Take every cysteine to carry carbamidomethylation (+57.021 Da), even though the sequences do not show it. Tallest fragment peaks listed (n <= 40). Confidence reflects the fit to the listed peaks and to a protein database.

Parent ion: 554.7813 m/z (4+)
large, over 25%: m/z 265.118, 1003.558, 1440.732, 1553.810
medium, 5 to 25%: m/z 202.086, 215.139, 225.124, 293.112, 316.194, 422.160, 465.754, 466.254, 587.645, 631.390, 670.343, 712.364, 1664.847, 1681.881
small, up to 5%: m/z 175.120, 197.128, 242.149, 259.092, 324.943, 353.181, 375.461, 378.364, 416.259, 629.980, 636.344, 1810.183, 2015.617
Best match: YEELQITAGRHGDDLRNTK - 0.90
Modifications: none
Calculated monoisotopic mass: 2215.0982 Da
Precursor error: -0.9 ppm
Intensity explained: 74%
Cleavages seen: 7 of 18
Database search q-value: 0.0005
Protein match: Keratin, type II cytoskeletal 6B (KRT6B, P04259)
Residues: 360-378
Taxon: Homo sapiens
Ions assigned: IT-H2O internal at 197.13, IT internal at 215.14, LQ internal at 242.15, EE internal at 259.09, a2 at 265.12, b2 at 293.11, y5^2 at 316.19, b3 at 422.16, y5 at 631.39, y12^2 at 670.34, y13-NH3^2 at 712.36, y13 at 1440.73, y14 at 1553.81, y15-NH3 at 1664.85, y15 at 1681.88

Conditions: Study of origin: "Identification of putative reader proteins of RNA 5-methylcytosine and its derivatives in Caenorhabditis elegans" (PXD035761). Source species: Caenorhabditis elegans. Experimental condition: material: whole worm lysate, RNA bait pulldown; time: gravid adult; medium: NGM plates with E. coli HB101. Proteins were cut into peptides with trypsin. Instrument | Q Exactive. Multiply charged fragments may be listed at their singly charged m/z, since the data were charge-deconvoluted.